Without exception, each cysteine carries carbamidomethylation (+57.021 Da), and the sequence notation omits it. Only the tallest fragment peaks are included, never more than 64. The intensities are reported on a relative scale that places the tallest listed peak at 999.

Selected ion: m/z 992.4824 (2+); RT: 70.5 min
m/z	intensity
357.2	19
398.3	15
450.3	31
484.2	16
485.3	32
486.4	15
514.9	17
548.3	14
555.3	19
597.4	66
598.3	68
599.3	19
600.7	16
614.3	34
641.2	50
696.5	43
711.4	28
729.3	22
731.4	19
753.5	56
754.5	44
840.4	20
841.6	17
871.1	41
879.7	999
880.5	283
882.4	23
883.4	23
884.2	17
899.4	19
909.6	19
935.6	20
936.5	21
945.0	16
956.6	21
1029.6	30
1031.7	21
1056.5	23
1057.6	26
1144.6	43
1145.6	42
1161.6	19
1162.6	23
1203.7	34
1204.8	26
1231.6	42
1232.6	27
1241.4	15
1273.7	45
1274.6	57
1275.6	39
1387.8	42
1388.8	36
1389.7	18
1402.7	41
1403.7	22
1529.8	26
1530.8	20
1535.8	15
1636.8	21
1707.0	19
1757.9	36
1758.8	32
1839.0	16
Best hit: ILPMQQEDFEGVFTAMK [high, 99%]
Modified residues: none
Formula: C89H138N20O27S2
Calculated monoisotopic mass: 1982.9482 Da
Peak assignments:
mz,ion
450.3,y4
597.4,y5
696.5,y6
711.4,b6
753.5,y7
840.4,b7
879.7,y15²⁺
882.4,y8
1029.6,y9
1144.6,y10
1203.7,a10
1231.6,b10
1232.6,b10 M+1
1273.7,y11
1387.8,b12
1388.8,b12 M+1
1529.8,y13
1530.8,y13 M+1
1707.0,b15
1757.9,y15
1758.8,y15 M+1

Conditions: The origin of the sample is Cutibacterium granulosum DSM 20700. Digestion protease: trypsin. Spectra from Orbitrap Fusion Lumos, fragmentation method CID. Fragment tolerance: 0.5 m/z.